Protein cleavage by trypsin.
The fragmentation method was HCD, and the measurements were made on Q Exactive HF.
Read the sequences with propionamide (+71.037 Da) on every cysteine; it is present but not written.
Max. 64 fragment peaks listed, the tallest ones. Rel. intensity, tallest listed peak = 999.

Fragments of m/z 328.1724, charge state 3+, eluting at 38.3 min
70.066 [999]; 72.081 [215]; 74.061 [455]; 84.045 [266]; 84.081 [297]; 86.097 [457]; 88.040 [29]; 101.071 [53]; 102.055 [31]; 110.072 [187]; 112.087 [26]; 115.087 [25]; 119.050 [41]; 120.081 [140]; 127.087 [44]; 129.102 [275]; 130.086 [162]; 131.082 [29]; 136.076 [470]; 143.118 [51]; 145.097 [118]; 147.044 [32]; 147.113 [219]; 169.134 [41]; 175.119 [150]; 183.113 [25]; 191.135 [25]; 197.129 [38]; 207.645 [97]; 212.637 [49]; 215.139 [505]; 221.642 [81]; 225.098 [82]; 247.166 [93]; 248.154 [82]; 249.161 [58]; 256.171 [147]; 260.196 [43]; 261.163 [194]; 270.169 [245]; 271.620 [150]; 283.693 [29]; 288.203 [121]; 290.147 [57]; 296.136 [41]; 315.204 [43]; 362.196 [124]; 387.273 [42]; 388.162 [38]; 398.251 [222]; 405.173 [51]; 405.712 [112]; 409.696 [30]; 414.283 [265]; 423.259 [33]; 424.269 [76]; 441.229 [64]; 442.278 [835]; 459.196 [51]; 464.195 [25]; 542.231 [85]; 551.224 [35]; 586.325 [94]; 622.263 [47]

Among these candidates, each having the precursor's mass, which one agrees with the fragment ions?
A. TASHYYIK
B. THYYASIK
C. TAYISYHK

A. Number of matched b and y ions: 8 for A, 4 for B and 4 for C.

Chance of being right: 99%
Labelled peaks: 74.061 y1++, 84.081 imm K-NH3, 86.097 imm L/I, 110.072 imm H, 129.102 y1-H2O, 130.086 y1-NH3, 136.076 imm Y, 145.097 a2, 147.113 y1, 260.196 y2, 271.620 b5-H2O++, 296.136 internal ASH, 362.196 y5++, 388.162 internal SHY, 405.712 y6++, 409.696 b7-H2O++, 423.259 y3, 441.229 y7++, 459.196 internal ASHY, 464.195 internal HYY, 542.231 b5-H2O, 551.224 internal SHYY, 586.325 y4